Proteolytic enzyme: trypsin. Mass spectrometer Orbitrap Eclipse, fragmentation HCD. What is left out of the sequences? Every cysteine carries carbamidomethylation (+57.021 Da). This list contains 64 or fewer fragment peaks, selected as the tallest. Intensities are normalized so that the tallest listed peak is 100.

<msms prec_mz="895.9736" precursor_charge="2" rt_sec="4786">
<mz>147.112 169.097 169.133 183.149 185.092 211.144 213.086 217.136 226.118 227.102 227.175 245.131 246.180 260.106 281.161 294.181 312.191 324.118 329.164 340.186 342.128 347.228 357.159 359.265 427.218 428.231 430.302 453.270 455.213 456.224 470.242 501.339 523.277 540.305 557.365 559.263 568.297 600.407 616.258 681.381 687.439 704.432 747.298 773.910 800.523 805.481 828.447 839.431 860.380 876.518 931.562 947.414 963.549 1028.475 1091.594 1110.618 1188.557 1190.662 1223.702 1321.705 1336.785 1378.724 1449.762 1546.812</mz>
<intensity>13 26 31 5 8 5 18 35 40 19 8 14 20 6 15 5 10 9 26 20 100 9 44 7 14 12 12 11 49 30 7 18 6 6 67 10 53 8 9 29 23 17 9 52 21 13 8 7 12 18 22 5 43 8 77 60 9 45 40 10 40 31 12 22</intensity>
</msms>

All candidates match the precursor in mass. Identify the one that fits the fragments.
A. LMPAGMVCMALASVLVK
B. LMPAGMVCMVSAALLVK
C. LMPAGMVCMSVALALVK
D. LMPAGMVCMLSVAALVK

Answer: D
Totals of matched b and y ions: 16 for A, 16 for B, 17 for C and 20 for D.

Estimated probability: 99%
Matched peaks:
147.112: y1
217.136: a2
226.118: int(PAG)
245.131: b2
246.180: y2
260.106: int(AGM)
357.159: int(MPAG)
359.265: y3
430.302: y4
456.224: int(PAGMV)
470.242: b5
501.339: y5
600.407: y6
616.258: int(PAGMVC)
687.439: y7
773.910: y15 2+
800.523: y8
839.431: y16 2+
860.380: b8
931.562: y9
1091.594: y10
1190.662: y11
1321.705: y12
1378.724: y13
1449.762: y14
1546.812: y15